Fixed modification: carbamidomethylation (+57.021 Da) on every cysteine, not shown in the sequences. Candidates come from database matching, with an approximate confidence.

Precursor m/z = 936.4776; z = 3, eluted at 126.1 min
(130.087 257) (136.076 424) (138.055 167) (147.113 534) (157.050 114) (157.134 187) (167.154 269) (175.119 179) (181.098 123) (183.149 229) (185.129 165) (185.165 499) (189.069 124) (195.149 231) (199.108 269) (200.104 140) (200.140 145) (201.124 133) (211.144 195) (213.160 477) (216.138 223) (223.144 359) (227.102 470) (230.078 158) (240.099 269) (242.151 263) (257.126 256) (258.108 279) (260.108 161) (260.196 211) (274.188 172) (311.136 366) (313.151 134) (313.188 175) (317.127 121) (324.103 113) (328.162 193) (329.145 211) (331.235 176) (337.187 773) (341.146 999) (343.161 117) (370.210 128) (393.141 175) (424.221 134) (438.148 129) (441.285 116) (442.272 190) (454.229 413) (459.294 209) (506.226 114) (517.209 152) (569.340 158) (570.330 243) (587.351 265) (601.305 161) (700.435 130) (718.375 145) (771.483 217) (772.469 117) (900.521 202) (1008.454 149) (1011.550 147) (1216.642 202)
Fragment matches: y1 +K at 147.113; y2 +I at 260.196; y3 +A at 331.235; y4 +Q at 459.294; y5 +Q at 587.351; y6 +I at 700.435; y7 +A at 771.483; y8 +E at 900.521; y11 +GMQ at 1216.642; b2 +VL at 213.160; b6 at 718.375; y1-NH3 at 130.087; y4-H2O at 441.285; y4-NH3 at 442.272; y5-NH3 at 570.330; y9-NH3 at 1011.550; b2-H2O at 195.149; b8-NH3 at 1008.454; a2 at 185.165; internal QEA-H2O at 311.136; internal AIQ at 313.188; internal GMQ at 317.127; internal QQA at 328.162; internal QEA at 329.145; internal PEN at 341.146; internal LDN at 343.161; internal IQQ at 370.210; internal DNY at 393.141; internal NYC at 438.148; internal PENL at 454.229; internal LDNY at 506.226; Y immonium at 136.076
Potential peptides:
* VLLDNYCFPENLLGMQEAIQQAIK | good
PTMs: only the fixed ones
Chemical formula: C125H199N31O38S2
Explained intensity: 55%
Protein: Retinol-binding protein 3 (RBP3, P10745)
Taxon: Homo sapiens

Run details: Biological source: Homo sapiens. Conditions of this sample: material: aqueous humor; method: label-free shotgun LC-MS/MS, Q Exactive. Peptides were generated by digestion with trypsin. MS/MS fragmentation: HCD.